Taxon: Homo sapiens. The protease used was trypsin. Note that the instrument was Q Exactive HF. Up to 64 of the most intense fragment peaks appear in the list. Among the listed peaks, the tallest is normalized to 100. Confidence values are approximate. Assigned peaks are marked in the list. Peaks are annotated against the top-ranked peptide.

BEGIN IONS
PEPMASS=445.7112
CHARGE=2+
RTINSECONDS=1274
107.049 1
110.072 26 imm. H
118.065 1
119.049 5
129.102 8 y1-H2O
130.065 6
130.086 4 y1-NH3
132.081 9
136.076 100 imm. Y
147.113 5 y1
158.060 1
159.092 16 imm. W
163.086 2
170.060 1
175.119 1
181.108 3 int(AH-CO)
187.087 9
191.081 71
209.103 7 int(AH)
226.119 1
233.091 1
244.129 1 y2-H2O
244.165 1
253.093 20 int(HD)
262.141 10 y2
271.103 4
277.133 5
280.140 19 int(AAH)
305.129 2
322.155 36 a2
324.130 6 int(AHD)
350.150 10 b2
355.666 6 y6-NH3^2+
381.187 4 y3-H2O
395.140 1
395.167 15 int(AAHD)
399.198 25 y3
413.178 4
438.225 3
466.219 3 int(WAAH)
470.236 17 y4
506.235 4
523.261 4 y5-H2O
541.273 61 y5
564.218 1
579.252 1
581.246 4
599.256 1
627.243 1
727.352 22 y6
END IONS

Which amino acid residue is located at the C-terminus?
The residue is lysine (K).

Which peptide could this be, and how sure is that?
YWAAHDK
Match confidence: 99%
Could also be: n/a

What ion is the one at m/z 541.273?
m/z: 541.273 | Ion: y5 | Description: the last 5 residues (AAHDK), charge 1+